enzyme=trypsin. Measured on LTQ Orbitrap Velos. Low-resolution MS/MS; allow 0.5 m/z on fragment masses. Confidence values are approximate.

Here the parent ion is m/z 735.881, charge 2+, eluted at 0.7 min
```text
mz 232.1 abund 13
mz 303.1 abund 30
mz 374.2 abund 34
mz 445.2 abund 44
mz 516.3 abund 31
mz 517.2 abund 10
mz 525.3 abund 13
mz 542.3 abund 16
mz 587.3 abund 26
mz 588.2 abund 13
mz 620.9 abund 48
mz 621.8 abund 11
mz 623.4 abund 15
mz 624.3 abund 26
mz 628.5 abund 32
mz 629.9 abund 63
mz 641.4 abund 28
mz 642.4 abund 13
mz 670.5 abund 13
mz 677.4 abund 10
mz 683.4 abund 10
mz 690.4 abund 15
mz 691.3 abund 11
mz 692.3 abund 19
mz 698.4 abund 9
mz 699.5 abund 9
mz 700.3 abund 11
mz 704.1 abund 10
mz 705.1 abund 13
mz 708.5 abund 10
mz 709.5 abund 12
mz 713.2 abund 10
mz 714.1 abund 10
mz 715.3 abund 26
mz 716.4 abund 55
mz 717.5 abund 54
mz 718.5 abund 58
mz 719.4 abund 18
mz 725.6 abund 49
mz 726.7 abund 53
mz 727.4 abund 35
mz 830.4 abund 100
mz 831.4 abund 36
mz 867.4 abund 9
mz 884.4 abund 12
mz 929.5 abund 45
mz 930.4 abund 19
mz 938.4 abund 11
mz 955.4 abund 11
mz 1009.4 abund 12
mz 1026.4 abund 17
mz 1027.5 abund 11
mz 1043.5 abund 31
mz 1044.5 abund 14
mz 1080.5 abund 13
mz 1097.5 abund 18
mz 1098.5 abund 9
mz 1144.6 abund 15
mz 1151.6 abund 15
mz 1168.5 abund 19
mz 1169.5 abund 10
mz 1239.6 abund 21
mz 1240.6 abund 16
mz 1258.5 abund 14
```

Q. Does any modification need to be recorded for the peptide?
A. No, none to report.

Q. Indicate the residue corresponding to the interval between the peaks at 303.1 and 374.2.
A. A residue mass of 71.0, that of alanine (A), matches the observed gap of 71.1.

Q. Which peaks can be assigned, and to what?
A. {"232.1": "y2", "303.1": "y3", "374.2": "y4", "445.2": "y5", "516.3": "y6", "517.2": "y6 iso1", "525.3": "b5-NH3", "542.3": "b5", "587.3": "y7", "588.2": "y7 iso1", "623.4": "b6-H2O", "624.3": "b6-NH3", "629.9": "y13(2+)", "641.4": "b6", "642.4": "b6 iso1", "715.3": "y8", "726.7": "precursor-H2O(2+)", "830.4": "y9", "831.4": "y9 iso1", "867.4": "b8-NH3", "884.4": "b8", "929.5": "y10", "930.4": "y10 iso1", "938.4": "b9-NH3", "955.4": "b9", "1009.4": "b10-NH3", "1026.4": "b10", "1027.5": "b10 iso1", "1043.5": "y11", "1044.5": "y11 iso1", "1080.5": "b11-NH3", "1097.5": "b11", "1098.5": "b11 iso1", "1144.6": "y12", "1151.6": "b12-NH3", "1168.5": "b12", "1169.5": "b12 iso1", "1239.6": "b13", "1258.5": "y13"}

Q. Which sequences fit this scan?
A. LVNTNVDQAAAAAGR
Reliability: 0.99

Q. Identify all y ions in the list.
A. y2, y3, y4, y5, y6, y7, y8, y9, y10, y11, y12 and y13.

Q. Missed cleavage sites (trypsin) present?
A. No missed sites.

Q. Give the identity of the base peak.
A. m/z 830.4 is y9: the last 9 residues (DQAAAAAGR), charge 1+.

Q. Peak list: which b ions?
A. b5, b6, b8, b9, b10, b11, b12 and b13.